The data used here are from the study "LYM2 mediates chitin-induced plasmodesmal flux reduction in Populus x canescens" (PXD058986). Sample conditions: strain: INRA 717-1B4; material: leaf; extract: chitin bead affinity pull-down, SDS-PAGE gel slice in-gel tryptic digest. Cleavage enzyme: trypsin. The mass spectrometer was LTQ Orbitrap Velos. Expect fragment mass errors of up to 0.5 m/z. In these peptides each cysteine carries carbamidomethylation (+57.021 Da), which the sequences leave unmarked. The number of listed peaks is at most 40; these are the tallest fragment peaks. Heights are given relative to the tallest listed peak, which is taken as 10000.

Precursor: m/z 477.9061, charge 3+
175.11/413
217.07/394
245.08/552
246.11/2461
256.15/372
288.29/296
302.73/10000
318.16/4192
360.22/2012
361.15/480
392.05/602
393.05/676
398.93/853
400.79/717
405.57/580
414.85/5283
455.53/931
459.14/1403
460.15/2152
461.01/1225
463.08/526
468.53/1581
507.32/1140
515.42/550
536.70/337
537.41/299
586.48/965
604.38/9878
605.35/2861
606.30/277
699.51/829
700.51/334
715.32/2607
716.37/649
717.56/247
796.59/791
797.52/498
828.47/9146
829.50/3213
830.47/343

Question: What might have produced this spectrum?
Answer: GHDYELLPFGAGR
Chance of being right: 99%

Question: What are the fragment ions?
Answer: {"175.11": "y1", "302.73": "y6++", "360.22": "y4", "361.15": "y4 iso1", "414.85": "b7++", "459.14": "y12+++", "507.32": "y5", "536.70": "b9++", "604.38": "y6", "605.35": "y6 iso1", "715.32": "b6", "716.37": "b6 iso1", "828.47": "b7", "829.50": "b7 iso1"}

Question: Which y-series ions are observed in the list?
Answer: y1, y4, y5, y6 and y12.

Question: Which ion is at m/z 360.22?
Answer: m/z: 360.22 | Ion: y4 | Description: the last 4 residues (GAGR), charge 1+

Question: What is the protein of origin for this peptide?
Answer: Uncharacterized protein (POPTR_003G066400v4, A0ACC0T875, Populus trichocarpa), residues 452 to 464 (not unique: other genes encoding it, 6).